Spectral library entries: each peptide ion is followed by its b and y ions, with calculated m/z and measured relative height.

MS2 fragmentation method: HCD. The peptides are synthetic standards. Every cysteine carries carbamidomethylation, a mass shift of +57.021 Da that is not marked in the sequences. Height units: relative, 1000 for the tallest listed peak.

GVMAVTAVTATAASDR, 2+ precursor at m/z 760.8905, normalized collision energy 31
157.097 <335> b2; 175.119 <1000> y1
288.138 <364> b3; 359.175 <253> b4
377.178 <127> y3; 446.230 <6> y9^2
448.215 <78> y4; 458.243 <151> b5
519.252 <42> y5; 559.291 <54> b6
620.300 <144> y6; 691.337 <156> y7
792.385 <383> y8; 891.453 <322> y9
901.481 <4> b10; 962.490 <305> y10
1063.538 <559> y11; 1162.606 <115> y12
1233.643 <11> y13; 1364.684 <21> y14

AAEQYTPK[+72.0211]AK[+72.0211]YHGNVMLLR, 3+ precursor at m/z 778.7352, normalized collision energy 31
143.081 <388> b2; 175.119 <250> y1
272.124 <207> b3; 288.203 <50> y2
400.183 <130> b4; 401.287 <44> y3
470.263 <66> y8^2; 532.328 <74> y4
551.795 <20> y9^2; 563.246 <57> b5
631.396 <21> y5; 651.853 <56> y10^2
664.294 <35> b6; 687.372 <127> y11^2
698.343 <6> b11^2; 745.439 <43> y6
761.346 <10> b7; 787.430 <156> y12^2
802.460 <191> y7; 835.956 <1000> y13^2
886.480 <407> y14^2; 939.519 <234> y8
968.011 <135> y15^2; 1032.041 <18> y16^2
1096.562 <3> y17^2; 1102.583 <146> y9
1232.616 <2> b10; 1302.699 <95> y10
1373.736 <136> y11; 1395.679 <2> b11
1670.905 <23> y13

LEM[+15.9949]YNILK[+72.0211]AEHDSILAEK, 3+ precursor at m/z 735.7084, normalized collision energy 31
147.113 <648> y1; 243.134 <1000> b2
276.155 <271> y2; 347.193 <590> y3
388.213 <7> y7^2; 390.169 <304> b3
456.743 <83> y8^2; 460.277 <335> y4
521.264 <37> y9^2; 553.233 <72> b4
556.783 <156> y10^2; 573.361 <31> y5
647.323 <21> b10^2; 656.841 <330> y11^2
660.393 <203> y6; 667.276 <72> b5
713.383 <644> y12^2; 769.925 <264> y13^2
773.366 <4> b12^2; 775.420 <246> y7
780.360 <117> b6; 826.946 <386> y14^2
893.444 <16> b7; 908.478 <387> y15^2
912.479 <343> y8; 981.996 <222> y16^2
1041.521 <214> y9; 1046.517 <128> y17^2
1112.558 <530> y10; 1293.640 <32> b10
1312.674 <225> y11; 1425.758 <157> y12
1538.842 <53> y13; 1652.885 <9> y14
1745.841 <24> b14

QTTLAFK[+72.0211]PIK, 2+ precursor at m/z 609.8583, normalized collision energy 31
147.113 <445> y1; 230.114 <242> b2
260.197 <52> y2; 331.161 <341> b3
352.721 <17> y5^2; 357.250 <1000> y3
444.245 <78> b4; 444.781 <13> y7^2
495.305 <8> y8^2; 515.282 <92> b5
557.366 <322> y4; 704.434 <402> y5
775.471 <940> y6; 888.555 <172> y7
959.520 <9> b8; 989.603 <323> y8
1090.651 <35> y9

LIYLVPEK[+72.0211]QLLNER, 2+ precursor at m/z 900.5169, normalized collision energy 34
175.119 <245> y1; 227.175 <193> b2
304.162 <41> y2; 390.239 <358> b3
418.204 <36> y3; 503.323 <49> b4
531.289 <21> y4; 599.825 <54> y9^2
972.547 <55> y7; 1101.590 <49> y8
1198.643 <1000> y9; 1297.711 <135> y10
1410.795 <58> y11

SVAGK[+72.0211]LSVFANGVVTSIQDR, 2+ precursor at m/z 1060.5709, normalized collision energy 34
175.119 <379> y1; 187.108 <117> b2
258.145 <276> b3; 290.146 <53> y2
315.166 <66> b4; 418.204 <141> y3
515.282 <131> b5; 531.289 <67> y4
618.321 <189> y5; 628.366 <55> b6
715.398 <25> b7; 719.368 <294> y6
818.437 <314> y7; 917.505 <68> y8
974.527 <246> y9; 1088.569 <387> y10
1159.607 <578> y11; 1306.675 <1000> y12
1405.743 <294> y13; 1492.775 <719> y14
1589.853 <29> b16; 1605.859 <322> y15
1862.997 <22> y17

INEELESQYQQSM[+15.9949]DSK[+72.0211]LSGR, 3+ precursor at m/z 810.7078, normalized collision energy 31
175.119 <372> y1; 228.134 <440> b2
232.140 <540> y2; 319.172 <1000> y3
357.177 <246> b3; 432.257 <436> y4
486.219 <369> b4; 491.237 <99> y8^2
534.753 <84> y9^2; 598.782 <91> y10^2
632.373 <163> y5; 719.405 <406> y6
728.346 <98> b6; 744.343 <77> y12^2
815.378 <63> b7; 834.432 <519> y7
943.437 <39> b8; 972.952 <11> y16^2
981.467 <186> y8; 1068.499 <373> y9
1106.500 <84> b9; 1196.558 <500> y10
1324.616 <91> y11; 1449.649 <10> b12
1487.679 <80> y12